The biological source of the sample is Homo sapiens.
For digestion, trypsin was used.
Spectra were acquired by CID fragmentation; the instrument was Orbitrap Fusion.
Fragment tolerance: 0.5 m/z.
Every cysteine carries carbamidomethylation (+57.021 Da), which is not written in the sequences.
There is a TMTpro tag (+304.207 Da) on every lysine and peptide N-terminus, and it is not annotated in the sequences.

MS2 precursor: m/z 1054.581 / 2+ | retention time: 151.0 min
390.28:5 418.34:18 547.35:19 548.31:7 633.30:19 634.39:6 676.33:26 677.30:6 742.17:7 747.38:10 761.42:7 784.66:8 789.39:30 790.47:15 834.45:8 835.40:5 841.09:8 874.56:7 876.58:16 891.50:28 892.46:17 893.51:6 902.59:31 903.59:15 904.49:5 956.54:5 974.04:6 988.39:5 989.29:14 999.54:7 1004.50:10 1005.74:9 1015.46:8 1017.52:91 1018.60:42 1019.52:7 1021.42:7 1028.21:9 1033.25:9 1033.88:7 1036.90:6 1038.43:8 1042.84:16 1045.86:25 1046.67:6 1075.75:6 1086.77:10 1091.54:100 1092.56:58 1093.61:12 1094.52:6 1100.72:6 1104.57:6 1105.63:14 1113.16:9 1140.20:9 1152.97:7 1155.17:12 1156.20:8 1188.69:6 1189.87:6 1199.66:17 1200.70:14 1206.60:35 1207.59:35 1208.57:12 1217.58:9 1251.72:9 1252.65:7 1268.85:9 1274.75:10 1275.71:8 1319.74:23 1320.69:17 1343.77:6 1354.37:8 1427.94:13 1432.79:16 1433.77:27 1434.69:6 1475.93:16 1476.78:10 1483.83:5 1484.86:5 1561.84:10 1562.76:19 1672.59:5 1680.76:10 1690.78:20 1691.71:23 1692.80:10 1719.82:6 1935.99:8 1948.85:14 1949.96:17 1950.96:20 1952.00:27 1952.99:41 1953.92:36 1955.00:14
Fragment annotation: [(390.28, "a1"), (418.34, "b1"), (547.35, "b2"), (548.31, "b2 13C"), (633.30, "y5"), (634.39, "y5 13C"), (676.33, "b3"), (677.30, "b3 13C"), (747.38, "y6"), (761.42, "a4"), (789.39, "b4"), (790.47, "b4 13C"), (834.45, "y7"), (835.40, "y7 13C"), (874.56, "a5"), (891.50, "y8"), (892.46, "y8 13C"), (902.59, "b5"), (903.59, "b5 13C"), (999.54, "b6-H2O"), (1004.50, "y9"), (1017.52, "b6"), (1018.60, "b6 13C"), (1045.86, "parent-H2O^2+"), (1091.54, "y10"), (1092.56, "y10 13C"), (1104.57, "b7"), (1188.69, "y11-H2O"), (1189.87, "y11-H2O 13C"), (1199.66, "b8-H2O"), (1200.70, "b8-H2O 13C"), (1206.60, "y11"), (1217.58, "b8"), (1274.75, "b9"), (1275.71, "b9 13C"), (1319.74, "y12"), (1320.69, "y12 13C"), (1343.77, "b10-H2O"), (1432.79, "y13"), (1561.84, "y14"), (1690.78, "y15"), (1691.71, "y15 13C"), (1719.82, "b13")]
Peptide call: LEELIDSLGSNPFLTR, 99%
Modifications: only the fixed ones; Molecular formula: C88[13C]7H155N21[15N]2O30; Calculated monoisotopic mass: 2107.1486 Da; Matched intensity: 56%; Cleavages seen: 12 of 15; Taxon: Homo sapiens; Order not shown by the fragments: P12-F13, L14-R16